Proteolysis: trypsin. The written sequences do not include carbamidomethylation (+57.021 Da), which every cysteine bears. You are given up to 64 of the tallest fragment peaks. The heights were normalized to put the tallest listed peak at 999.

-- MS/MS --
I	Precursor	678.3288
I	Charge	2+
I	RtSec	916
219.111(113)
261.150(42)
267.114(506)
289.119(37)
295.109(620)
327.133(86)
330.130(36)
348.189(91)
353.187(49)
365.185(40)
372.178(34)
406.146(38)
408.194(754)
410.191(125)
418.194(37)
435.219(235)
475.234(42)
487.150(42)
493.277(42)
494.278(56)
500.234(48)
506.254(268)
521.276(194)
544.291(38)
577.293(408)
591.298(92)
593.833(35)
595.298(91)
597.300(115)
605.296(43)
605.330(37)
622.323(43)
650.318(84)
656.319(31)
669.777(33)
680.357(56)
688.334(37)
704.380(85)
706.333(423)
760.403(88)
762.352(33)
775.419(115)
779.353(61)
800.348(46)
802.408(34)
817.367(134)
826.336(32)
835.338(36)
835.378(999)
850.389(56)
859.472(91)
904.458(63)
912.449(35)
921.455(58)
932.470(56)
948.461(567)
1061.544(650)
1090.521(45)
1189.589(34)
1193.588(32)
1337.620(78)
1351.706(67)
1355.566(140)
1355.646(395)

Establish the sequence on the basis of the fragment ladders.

Precursor at m/z 678.3288 and 2+, hence neutral mass 1354.643 Da.

y series | from C-terminus | start H2O + H+ (19.018):
y2 261.150: +242.132 = perhaps E + L/I, or K + N (order unknown)
y3 348.189: +87.039 = S
y4 435.219: +87.030 = S
y5 506.254: +71.035 = A
y6 577.293: +71.039 = A
y7 706.333: +129.040 = E
y8 835.378: +129.045 = E
y9 948.461: +113.083 = L/I
y10 1061.544: +113.083 = L/I
Subtracting the last y ion from MH+: 294.11 = perhaps F + M(+15.99), or M + Y (order unknown)

b series, N-terminal residue first, counted from a proton (1.007):
b2 295.109: +294.102 = perhaps F + M(+15.99), or M + Y (order unknown)
b3 408.194: +113.085 = L/I
b4 521.276: +113.082 = L/I
b5 650.318: +129.042 = E
b6 779.353: +129.035 = E
b7 850.389: +71.036 = A

The steps fix <294.102>LLEEAASS<242.132>, where a mass stands for residues that they leave open. Each L may be isoleucine.

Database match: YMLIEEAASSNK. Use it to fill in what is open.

294.102 = YM (calculated 294.104)
242.132 = NK (calculated 242.138)
The whole peptide comes to 1354.644 Da, against 1354.643 measured.

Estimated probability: 99%
Marked peaks: 261.150 = y2, 348.189 = y3, 435.219 = y4, 506.254 = y5, 577.293 = y6, 706.333 = y7, 835.378 = y8, 418.194 = y8 2+, 948.461 = y9, 1061.544 = y10, 295.109 = b2, 408.194 = b3, 521.276 = b4, 650.318 = b5, 779.353 = b6, 850.389 = b7, 688.334 = y7-H2O, 817.367 = y8-H2O, 267.114 = a2, 493.277 = a4, 622.323 = a5, 1355.646 = precursor, 330.130 = EEA internal, 372.178 = IEE internal